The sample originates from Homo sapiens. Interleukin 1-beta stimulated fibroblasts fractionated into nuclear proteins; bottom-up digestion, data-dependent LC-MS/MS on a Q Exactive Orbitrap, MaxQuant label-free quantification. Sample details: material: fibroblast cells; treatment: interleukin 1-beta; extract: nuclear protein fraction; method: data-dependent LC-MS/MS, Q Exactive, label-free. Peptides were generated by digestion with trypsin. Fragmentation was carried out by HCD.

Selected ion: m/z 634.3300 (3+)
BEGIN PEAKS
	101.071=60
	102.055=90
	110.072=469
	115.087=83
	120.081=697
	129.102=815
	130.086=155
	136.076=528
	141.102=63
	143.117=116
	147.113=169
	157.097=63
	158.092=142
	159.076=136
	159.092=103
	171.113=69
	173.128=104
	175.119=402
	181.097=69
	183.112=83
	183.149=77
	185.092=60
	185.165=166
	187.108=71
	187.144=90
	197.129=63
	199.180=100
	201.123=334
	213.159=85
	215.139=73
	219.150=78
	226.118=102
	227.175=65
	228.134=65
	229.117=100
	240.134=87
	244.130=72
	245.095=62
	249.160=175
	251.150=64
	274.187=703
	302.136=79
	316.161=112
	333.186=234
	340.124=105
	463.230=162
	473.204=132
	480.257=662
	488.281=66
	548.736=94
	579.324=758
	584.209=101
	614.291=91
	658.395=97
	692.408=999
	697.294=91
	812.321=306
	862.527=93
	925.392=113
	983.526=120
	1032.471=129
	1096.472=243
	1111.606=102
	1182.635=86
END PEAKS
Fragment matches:
175.119,y1 +R
333.186,y3 +GT
480.257,y4 +F
579.324,y5 +V
692.408,y6 +I
862.527,y8 +GI
340.124,b3 +SDH
584.209,b5 +PM(ox)
697.294,b6 +I
812.321,b7 +D
925.392,b8 +I
1096.472,b10 +NG
548.736,b10²⁺
158.092,y1-NH3
316.161,y3-NH3
463.230,y4-NH3
1032.471,b10-CH4SO
143.117,internal GI-CO
159.076,internal GT
171.113,internal GI
185.165,internal IV-CO
199.180,internal II-CO
201.123,internal ID-CO
213.159,internal IV
227.175,internal II
228.134,internal IN
229.117,internal ID
245.095,internal PM(ox)
473.204,internal PM(ox)ID
110.072,immonium H
120.081,immonium F
Candidates:
  SDHPM(ox)IDINGIIVFGTR, probable
Modified residues: oxidation on M5
Formula: C83H133N23O26S
Bond coverage: 12 of 16
From protein: Collagen alpha-1(V) chain (COL5A1, P20908)
Observed mass: 1899.968 Da
Residues the ladder does not order: S1-H3, P4-M5, G15-T16